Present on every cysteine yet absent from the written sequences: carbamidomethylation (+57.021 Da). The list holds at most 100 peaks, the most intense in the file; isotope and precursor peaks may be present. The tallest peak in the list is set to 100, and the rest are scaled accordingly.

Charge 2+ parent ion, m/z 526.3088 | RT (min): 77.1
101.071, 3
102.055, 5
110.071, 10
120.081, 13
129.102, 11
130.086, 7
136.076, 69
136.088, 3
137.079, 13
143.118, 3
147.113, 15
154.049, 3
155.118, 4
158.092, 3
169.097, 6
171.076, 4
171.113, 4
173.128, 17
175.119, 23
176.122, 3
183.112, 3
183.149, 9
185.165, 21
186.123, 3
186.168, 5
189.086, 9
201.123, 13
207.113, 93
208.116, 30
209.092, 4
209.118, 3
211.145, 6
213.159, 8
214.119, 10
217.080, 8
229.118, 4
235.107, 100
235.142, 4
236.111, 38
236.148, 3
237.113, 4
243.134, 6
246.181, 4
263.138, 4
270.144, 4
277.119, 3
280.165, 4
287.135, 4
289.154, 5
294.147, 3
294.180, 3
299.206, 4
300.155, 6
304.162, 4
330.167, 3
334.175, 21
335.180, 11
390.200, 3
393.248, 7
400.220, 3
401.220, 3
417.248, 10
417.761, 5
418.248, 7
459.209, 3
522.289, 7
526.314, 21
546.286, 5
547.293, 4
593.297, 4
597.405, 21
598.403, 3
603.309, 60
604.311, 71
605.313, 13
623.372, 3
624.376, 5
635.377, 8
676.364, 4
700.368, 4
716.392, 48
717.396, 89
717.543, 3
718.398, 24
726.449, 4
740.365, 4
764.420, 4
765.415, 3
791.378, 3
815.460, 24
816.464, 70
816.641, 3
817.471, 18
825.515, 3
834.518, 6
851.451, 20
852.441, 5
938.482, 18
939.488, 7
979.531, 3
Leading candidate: EPVEPIVLR
Estimated confidence: highly likely, 90%
PTMs: none | Intensity explained: 6% | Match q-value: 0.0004 | Neutral mass: 1050.603 Da | Order not shown by the fragments: E1-P2, P5-V7
Matched peaks: {"102.055": "a1", "158.092": "y1-NH3", "175.119": "y1", "176.122": "y1 13C", "209.092": "b2-H2O", "299.206": "y5^2", "597.405": "y5", "598.403": "y5 13C", "726.449": "y6", "764.420": "b7", "825.515": "y7"}

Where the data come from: Enzyme used for proteolysis: trypsin. The fragments were produced by HCD.